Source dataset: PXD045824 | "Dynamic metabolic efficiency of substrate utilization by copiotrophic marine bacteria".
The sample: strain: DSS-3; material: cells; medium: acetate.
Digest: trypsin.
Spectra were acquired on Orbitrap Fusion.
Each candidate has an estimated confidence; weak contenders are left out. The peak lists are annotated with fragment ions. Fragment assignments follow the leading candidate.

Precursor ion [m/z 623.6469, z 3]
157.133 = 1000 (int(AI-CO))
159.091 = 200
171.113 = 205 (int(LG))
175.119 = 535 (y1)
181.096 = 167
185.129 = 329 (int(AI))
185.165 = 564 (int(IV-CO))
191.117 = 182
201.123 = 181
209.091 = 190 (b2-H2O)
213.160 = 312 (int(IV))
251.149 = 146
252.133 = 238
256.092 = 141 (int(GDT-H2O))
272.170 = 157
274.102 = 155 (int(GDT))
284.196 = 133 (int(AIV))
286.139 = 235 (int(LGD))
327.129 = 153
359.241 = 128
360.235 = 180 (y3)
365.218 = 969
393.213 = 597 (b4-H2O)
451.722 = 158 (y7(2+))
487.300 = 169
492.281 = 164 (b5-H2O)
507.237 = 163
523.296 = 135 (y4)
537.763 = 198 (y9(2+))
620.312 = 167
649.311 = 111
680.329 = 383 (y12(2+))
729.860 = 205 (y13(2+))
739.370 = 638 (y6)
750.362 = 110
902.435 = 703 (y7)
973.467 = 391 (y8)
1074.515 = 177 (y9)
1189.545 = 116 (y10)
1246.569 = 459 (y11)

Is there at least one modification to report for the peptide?
The answer is no.

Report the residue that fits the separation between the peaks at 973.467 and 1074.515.
Here the gap is 101.048, a match for threonine (T) with its residue mass of 101.048.

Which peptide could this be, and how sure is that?
EPAIVLGDTAYDTYGKR
Posterior probability: 99%

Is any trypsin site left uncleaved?
The count is 1, after K16.

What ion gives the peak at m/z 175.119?
The ion y1 gives the peak at m/z 175.119; it corresponds to the last residue (R), charge 1+.

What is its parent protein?
Lipoprotein (SPO1331, Q5LTT1, Ruegeria pomeroyi), residues 39 to 55.

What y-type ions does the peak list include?
y1, y3, y4, y6, y7, y8, y9, y10, y11, y12 and y13.